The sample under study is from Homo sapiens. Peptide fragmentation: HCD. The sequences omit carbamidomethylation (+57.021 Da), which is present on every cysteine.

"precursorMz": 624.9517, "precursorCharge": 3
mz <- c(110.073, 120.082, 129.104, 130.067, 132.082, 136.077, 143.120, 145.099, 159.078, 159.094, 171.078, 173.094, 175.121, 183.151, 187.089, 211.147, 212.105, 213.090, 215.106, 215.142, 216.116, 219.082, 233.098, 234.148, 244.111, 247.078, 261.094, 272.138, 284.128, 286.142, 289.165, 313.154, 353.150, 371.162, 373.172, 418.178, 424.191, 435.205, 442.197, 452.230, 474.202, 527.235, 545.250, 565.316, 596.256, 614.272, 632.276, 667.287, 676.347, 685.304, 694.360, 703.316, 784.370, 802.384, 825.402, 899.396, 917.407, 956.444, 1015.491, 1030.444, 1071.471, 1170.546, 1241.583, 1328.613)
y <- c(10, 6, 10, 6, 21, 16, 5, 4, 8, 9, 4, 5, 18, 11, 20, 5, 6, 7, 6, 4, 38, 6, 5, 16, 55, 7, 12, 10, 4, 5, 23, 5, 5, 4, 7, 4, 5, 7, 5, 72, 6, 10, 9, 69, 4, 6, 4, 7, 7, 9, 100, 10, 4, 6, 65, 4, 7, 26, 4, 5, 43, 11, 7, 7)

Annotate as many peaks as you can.
m/z 136.08: Imm-Y
m/z 145.10: TA-CO internal
m/z 159.08: AS internal
m/z 159.09: Imm-W
m/z 173.09: TA internal
m/z 175.12: y1
m/z 215.11: VD internal
m/z 216.12: a2
m/z 219.08: DM-CO internal
m/z 233.10: ME-CO internal
m/z 244.11: b2
m/z 247.08: DM internal
m/z 261.09: ME internal
m/z 272.14: y2-NH3
m/z 286.14: AVD internal
m/z 289.17: y2
m/z 435.21: y3-NH3
m/z 452.23: y3
m/z 474.20: b4
m/z 527.24: b5-H2O
m/z 565.32: y4
m/z 632.28: b6
m/z 676.35: y5-H2O
m/z 685.30: b7-H2O
m/z 694.36: y5
m/z 703.32: b7
m/z 784.37: b8-H2O
m/z 802.38: b8
m/z 825.40: y6
m/z 899.40: b9-H2O
m/z 917.41: b9
m/z 956.44: y7
m/z 1030.44: b10-H2O
m/z 1071.47: y8
m/z 1170.55: y9
m/z 1241.58: y10
m/z 1328.61: y11

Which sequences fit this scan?
GWETASAVDMMELYNR (99%)

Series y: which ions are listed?
y1, y2, y3, y4, y5, y6, y7, y8, y9, y10 and y11.

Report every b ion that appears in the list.
b2, b4, b6, b7, b8 and b9.

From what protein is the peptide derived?
Leucine carboxyl methyltransferase 1 (LCMT1, Q9UIC8), residues 272 to 287.

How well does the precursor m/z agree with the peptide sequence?
The computed m/z is 624.9467; the error is therefore +8.0 ppm.